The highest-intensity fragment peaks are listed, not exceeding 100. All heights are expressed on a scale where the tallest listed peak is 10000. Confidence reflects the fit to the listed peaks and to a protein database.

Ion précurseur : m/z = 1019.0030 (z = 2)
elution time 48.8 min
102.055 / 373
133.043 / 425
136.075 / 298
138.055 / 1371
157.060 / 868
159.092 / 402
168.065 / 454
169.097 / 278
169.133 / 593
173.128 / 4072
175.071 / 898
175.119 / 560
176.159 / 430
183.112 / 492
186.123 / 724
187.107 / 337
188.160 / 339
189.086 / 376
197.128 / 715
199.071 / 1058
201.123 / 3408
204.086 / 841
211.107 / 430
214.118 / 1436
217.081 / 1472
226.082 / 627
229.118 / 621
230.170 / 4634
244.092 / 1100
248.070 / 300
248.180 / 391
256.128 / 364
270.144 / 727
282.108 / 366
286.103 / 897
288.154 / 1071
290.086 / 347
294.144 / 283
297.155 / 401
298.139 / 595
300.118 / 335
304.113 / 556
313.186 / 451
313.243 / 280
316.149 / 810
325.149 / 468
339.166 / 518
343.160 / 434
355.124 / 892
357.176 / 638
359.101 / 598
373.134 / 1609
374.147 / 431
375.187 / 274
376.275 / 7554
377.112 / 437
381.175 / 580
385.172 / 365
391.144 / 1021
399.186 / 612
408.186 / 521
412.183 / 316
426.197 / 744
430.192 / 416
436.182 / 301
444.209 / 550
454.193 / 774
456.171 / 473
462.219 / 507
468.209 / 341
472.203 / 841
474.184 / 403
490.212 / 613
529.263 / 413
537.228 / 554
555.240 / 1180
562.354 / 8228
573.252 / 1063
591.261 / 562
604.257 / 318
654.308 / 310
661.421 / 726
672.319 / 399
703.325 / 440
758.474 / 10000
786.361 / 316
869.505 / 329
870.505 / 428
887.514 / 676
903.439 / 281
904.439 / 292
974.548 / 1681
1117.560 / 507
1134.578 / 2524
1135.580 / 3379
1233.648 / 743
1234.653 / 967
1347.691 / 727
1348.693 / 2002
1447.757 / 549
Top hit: TVSSSEVNVC[Carbamidomethyl]SEPVWK[TMT6plex]
Confidence in the match: very high, 99%
Elemental formula: C85[13C]4H142N21[15N]O30S
Monoisotopic mass: 2036.0087 Da
Matched intensity: 75%
Bond coverage: 14 of 15
Marked peaks:
y1 +K[TMT6plex]: 376.28
y2 +W: 562.35
y3 +V: 661.42
y4 +P: 758.47
y5 +E: 887.51
y6 +S: 974.55
y7 +C[Carbamidomethyl]: 1134.58
y8 +V: 1233.65
y9 +N: 1347.69
b2 +TV: 201.12
b3 +S: 288.15
b4 +S: 375.19
b5 +S: 462.22
b6 +E: 591.26
b9 +VNV: 903.44
y5-18: 869.51
y7-17: 1117.56
b2-18: 183.11
b3-18: 270.14
b4-18: 357.18
b5-18: 444.21
b6-18: 573.25
b7-18: 672.32
b8-18: 786.36
a2: 173.13
int. SS-18: 157.06
int. VS-18: 169.10
int. PV-28: 169.13
int. SS: 175.07
int. VN-28: 186.12
int. VS: 187.11
int. SE-28: 189.09
int. PV: 197.13
int. SE-18: 199.07
int. EV-18: 211.11
int. VN: 214.12
int. SE: 217.08
int. EV: 229.12
int. C[Carbamidomethyl]S: 248.07
int. SSE-18: 286.10
int. SEV-18: 298.14
int. SSE: 304.11
int. VNV: 313.19
int. SEV: 316.15
int. EVN-18: 325.15
int. EVN: 343.16
int. C[Carbamidomethyl]SE-18: 359.10
int. NVC[Carbamidomethyl]: 374.15
int. C[Carbamidomethyl]SE: 377.11
int. SSSE: 391.14
int. SEVN: 430.19
Imm-E: 102.06
Imm-C(cam): 133.04
Imm-W: 159.09
intact tag: 230.17
b9 isotope: 904.44
y7 isotope: 1135.58
y8 isotope: 1234.65

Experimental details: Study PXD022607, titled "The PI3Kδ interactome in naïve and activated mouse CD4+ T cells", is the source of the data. The sample was taken from Mus musculus. Conditions of this sample: material: CD4+ T cell blasts; extract: streptavidin affinity purification; mixed: p110δ-AviTag vs control pull-down, unstimulated vs TCR-stimulated. enzyme=trypsin. Instrument used: Q Exactive Plus. Fragmentation used: HCD.